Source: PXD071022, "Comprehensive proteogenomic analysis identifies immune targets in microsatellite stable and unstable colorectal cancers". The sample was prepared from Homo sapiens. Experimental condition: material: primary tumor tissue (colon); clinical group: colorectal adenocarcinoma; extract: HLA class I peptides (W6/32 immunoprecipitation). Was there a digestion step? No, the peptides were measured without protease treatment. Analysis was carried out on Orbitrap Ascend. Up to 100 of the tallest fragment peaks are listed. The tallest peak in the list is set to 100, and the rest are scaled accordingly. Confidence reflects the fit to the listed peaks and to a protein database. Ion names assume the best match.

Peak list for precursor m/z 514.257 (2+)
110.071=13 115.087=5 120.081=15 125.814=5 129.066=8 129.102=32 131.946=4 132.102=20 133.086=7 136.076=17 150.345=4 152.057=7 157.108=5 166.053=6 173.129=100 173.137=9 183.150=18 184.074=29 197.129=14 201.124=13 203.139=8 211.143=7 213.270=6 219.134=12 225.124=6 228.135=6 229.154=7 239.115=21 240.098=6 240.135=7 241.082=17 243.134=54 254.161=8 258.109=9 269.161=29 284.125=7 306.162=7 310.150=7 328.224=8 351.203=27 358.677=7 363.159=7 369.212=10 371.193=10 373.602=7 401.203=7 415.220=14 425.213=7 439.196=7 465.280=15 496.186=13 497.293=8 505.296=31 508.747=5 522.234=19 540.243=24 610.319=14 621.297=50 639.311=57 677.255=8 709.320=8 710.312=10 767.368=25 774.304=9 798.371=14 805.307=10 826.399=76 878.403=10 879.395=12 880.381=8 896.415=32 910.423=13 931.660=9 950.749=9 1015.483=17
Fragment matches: [(132.102, "y1"), (239.115, "b2"), (310.150, "b3"), (439.196, "b4"), (540.243, "b5"), (639.311, "b6"), (767.368, "b7"), (896.415, "b8"), (243.134, "y2-H2O"), (371.193, "y3-H2O"), (522.234, "b5-H2O"), (621.297, "b6-H2O"), (878.403, "b8-H2O"), (879.395, "b8-NH3"), (401.203, "int AETV"), (110.071, "imm(H)")]
Assignment: THAETVQEL (high, 99%)
PTMs: none; Share of listed intensity explained: 31%; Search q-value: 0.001; Taxon: Homo sapiens; Neutral mass: 1026.499 Da; Residues whose order the peaks leave open: T1-H2